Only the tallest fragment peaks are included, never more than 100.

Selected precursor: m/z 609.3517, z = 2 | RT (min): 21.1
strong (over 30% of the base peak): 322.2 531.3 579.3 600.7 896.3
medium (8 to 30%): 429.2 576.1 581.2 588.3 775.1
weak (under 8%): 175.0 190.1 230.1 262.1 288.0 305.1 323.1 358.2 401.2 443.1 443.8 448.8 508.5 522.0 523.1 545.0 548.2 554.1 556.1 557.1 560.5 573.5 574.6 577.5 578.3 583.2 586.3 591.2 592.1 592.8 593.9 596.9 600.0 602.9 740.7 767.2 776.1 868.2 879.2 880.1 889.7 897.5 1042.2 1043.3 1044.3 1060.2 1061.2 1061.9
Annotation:
- 322.2: y2
- 775.1: y6
- 443.1: b2
- 767.2: b5
- 896.3: b6
- 1043.3: b7
- 879.2: b6-NH3
- 776.1: y6 iso1
- 880.1: b6-NH3 iso1
- 1044.3: b7 iso1
Potential peptides:
  (tmt)-GRPQVEFR (0.75)
Neutral mass: 1216.689 Da

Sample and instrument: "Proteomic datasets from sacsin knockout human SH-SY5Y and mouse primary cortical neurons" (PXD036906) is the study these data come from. Sampled organism(s): Mus musculus. Proteins were proteolysed with trypsin. Fragmented using CID. Fragments were measured at unit resolution, so match them within 0.5 m/z.